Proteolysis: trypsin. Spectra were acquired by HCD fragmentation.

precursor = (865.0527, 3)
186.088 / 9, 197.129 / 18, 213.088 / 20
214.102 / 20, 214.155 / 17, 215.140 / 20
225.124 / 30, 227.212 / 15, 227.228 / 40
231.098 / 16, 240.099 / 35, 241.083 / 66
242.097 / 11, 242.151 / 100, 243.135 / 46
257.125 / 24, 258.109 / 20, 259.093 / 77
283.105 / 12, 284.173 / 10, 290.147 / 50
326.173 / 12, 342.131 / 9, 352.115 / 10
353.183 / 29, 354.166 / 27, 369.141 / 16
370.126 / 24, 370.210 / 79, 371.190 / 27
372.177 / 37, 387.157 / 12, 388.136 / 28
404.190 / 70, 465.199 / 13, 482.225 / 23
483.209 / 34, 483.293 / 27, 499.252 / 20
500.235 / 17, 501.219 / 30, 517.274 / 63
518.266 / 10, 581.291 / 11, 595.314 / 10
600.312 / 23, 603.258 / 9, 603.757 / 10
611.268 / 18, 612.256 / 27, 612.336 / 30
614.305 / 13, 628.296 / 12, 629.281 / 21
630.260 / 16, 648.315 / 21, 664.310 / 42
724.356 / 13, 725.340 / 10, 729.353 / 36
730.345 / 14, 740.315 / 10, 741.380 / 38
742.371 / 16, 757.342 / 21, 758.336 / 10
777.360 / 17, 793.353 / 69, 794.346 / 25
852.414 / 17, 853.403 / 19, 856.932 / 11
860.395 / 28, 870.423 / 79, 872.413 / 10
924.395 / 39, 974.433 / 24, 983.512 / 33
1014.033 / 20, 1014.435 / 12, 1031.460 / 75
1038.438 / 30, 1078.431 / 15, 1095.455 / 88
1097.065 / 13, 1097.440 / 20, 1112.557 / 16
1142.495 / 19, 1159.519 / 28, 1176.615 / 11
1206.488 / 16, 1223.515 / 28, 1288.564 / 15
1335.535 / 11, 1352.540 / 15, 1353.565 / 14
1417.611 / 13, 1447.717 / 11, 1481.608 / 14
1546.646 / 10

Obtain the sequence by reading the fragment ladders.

The precursor sits at m/z 865.0527 with charge 3+, so the neutral mass is 2592.136 Da.

Starting from water plus a proton (19.018), the y series reads from the C-terminus:
y2 290.147: +271.129 = a gap consistent with D + R
y3 404.190: +114.043 = N
y4 517.274: +113.084 = L/I
y5 664.310: +147.036 = M(+15.99)
y6 793.353: +129.043 = E
y7 924.395: +131.042 = M
y8 1038.438: +114.043 = N
y9 1095.455: +57.017 = G
y10 1223.515: +128.060 = Q
y12 1481.608: +258.093 = a gap consistent with E + E
Remaining mass between the last y ion and MH+: 1111.54 = an unresolved gap

Stepping through the b ions from the N-terminus, beginning from a proton (1.007):
b2 242.151: +241.144 = a gap consistent with L/I + Q
b3 370.210: +128.059 = Q
b4 483.293: +113.083 = L/I
b5 612.336: +129.043 = E
b6 741.380: +129.044 = E
b7 870.423: +129.043 = E
b8 983.512: +113.089 = L/I
b9 1112.557: +129.045 = E

So far the sequence reads [gap 241.144]QLEEELE[gap 258.093]QGNMEM[Oxidation]LN[gap 271.129], with masses in place of the unread parts. L stands for leucine or isoleucine, which have the same mass.

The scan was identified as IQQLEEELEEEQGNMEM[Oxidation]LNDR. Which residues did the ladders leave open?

The gap of 241.144 is IQ, calculated 241.143.
The gap of 258.093 is EE, calculated 258.085.
The gap of 271.129 is DR, calculated 271.128.
The peptide's calculated mass is 2592.132 Da.

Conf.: 0.85
Not ruled out: IQQLEEELEEEQGNM[Oxidation]EMLNDR (0.15)
Annotation, assuming the first: 186.09 = int. QG; 214.16 = a2; 215.14 = int. LE-CO; 225.12 = b2-NH3; 231.10 = int. EE-CO; 240.10 = int. EQ-H2O; 241.08 = int. EE-H2O; 242.15 = b2; 243.14 = int. LE; 257.13 = int. QQ; 258.11 = int. EQ; 259.09 = int. EE; 290.15 = y2; 353.18 = b3-NH3; 354.17 = int. LEE-H2O; 370.13 = int. EEE-H2O; 370.21 = b3; 372.18 = int. LEE; 388.14 = int. EEE; 404.19 = y3; 483.29 = b4; 499.25 = int. QQLE; 500.24 = int. QLEE; 501.22 = int. LEEE; 517.27 = y4; 595.31 = b5-NH3; 600.31 = y5-CH4SO; 603.26 = y10-H2O 2+; 603.76 = y10-H2O 2+ isotope; 612.34 = b5; 664.31 = y5; 724.36 = b6-NH3; 729.35 = y6-CH4SO; 741.38 = b6; 793.35 = y6; 852.41 = b7-H2O; 853.40 = b7-NH3; 860.40 = y7-CH4SO; 870.42 = b7; 924.40 = y7; 974.43 = y8-CH4SO; 983.51 = b8; 1031.46 = y9-CH4SO; 1038.44 = y8; 1078.43 = y9-NH3; 1095.46 = y9; 1112.56 = b9; 1159.52 = y10-CH4SO; 1206.49 = y10-NH3; 1223.52 = y10; 1288.56 = y11-CH4SO; 1335.54 = y11-NH3; 1417.61 = y12-CH4SO; 1481.61 = y12; 1546.65 = y13-CH4SO